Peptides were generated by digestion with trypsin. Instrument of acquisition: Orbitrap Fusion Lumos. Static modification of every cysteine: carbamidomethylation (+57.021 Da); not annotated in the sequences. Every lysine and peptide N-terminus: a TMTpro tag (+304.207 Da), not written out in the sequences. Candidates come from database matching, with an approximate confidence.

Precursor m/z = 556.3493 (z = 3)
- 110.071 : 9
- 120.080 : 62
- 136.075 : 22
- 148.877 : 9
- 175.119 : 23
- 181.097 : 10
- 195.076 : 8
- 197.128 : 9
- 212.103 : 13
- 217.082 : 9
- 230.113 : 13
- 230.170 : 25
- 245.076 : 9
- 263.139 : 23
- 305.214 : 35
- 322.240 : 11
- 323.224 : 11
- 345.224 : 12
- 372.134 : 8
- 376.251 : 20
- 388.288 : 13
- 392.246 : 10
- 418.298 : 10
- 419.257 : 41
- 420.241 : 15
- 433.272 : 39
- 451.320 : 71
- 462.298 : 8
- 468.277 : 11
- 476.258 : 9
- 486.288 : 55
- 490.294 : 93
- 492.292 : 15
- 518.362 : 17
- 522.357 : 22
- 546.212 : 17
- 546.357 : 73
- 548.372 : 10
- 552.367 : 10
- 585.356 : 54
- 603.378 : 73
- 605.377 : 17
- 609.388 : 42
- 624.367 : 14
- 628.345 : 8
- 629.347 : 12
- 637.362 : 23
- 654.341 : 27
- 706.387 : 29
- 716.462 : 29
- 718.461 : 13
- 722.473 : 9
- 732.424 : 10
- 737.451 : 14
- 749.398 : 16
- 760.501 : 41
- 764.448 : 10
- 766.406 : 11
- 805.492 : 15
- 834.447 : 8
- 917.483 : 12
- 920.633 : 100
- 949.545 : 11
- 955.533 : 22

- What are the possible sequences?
  NALLTQISAK, probability 99%

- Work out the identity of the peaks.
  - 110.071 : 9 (?)
- 120.080 : 62 (?)
- 136.075 : 22 (?)
- 148.877 : 9 (?)
- 175.119 : 23 (?)
- 181.097 : 10 (?)
- 195.076 : 8 (?)
- 197.128 : 9 (?)
- 212.103 : 13 (?)
- 217.082 : 9 (?)
- 230.113 : 13 (?)
- 230.170 : 25 (?)
- 245.076 : 9 (?)
- 263.139 : 23 (?)
- 305.214 : 35 (cleaved tag)
- 322.240 : 11 (?)
- 323.224 : 11 (?)
- 345.224 : 12 (?)
- 372.134 : 8 (?)
- 376.251 : 20 (?)
- 388.288 : 13 (?)
- 392.246 : 10 (?)
- 418.298 : 10 (?)
- 419.257 : 41 (b1)
- 420.241 : 15 (?)
- 433.272 : 39 (?)
- 451.320 : 71 (y1)
- 462.298 : 8 (a2)
- 468.277 : 11 (?)
- 476.258 : 9 (?)
- 486.288 : 55 (?)
- 490.294 : 93 (b2)
- 492.292 : 15 (?)
- 518.362 : 17 (?)
- 522.357 : 22 (y2)
- 546.212 : 17 (?)
- 546.357 : 73 (?)
- 548.372 : 10 (?)
- 552.367 : 10 (?)
- 585.356 : 54 (?)
- 603.378 : 73 (b3)
- 605.377 : 17 (?)
- 609.388 : 42 (y3)
- 624.367 : 14 (?)
- 628.345 : 8 (?)
- 629.347 : 12 (?)
- 637.362 : 23 (?)
- 654.341 : 27 (?)
- 706.387 : 29 (?)
- 716.462 : 29 (b4)
- 718.461 : 13 (?)
- 722.473 : 9 (y4)
- 732.424 : 10 (?)
- 737.451 : 14 (?)
- 749.398 : 16 (?)
- 760.501 : 41 (?)
- 764.448 : 10 (?)
- 766.406 : 11 (?)
- 805.492 : 15 (?)
- 834.447 : 8 (?)
- 917.483 : 12 (?)
- 920.633 : 100 (?)
- 949.545 : 11 (?)
- 955.533 : 22 (?)

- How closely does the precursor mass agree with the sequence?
  Error -0.8 ppm vs. calculated m/z 556.3498.